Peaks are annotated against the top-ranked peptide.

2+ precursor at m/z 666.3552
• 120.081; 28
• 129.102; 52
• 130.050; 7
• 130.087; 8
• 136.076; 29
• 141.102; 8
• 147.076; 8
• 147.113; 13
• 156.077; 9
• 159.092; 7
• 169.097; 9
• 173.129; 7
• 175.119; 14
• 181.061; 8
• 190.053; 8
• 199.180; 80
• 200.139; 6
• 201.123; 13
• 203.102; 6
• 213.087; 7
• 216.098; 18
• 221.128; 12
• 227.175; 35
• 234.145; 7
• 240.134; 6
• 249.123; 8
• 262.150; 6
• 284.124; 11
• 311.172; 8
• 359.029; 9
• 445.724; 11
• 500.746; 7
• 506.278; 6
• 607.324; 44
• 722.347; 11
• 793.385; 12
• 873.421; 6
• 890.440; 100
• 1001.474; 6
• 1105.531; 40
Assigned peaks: y1 at 175.119; y2 at 262.150; y4 at 506.278; y5 at 607.324; y6 at 722.347; y7 at 793.385; y8 at 890.440; y8(2+) at 445.724; y10 at 1105.531; b2 at 227.175; y8-NH3 at 873.421; y9-NH3 at 1001.474; y9-H2O(2+) at 500.746; a2 at 199.180; int PA-CO at 141.102; int PA at 169.097; int IS-CO at 173.129; int IS at 201.123; int SQ at 216.098; int PAD at 284.124
Candidate sequences: {"IISQPADTMLSR": "high, 99%"}
Modifications: none
Precursor mass error: +3.3 ppm
Intensity explained: 64%
Cleavages seen: 8 of 11
Source protein: Mitochondrial carrier (AA0117_g4414, A0A177DGE3)
Neutral mass: 1330.696 Da
Residues whose order the peaks leave open: S3-Q4, M9-L10

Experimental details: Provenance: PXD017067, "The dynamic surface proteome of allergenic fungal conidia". Conditions of this sample: organism: Alternaria alternata; material: resting conidia. Protein digestion was performed with trypsin. Analysis was carried out on Q Exactive.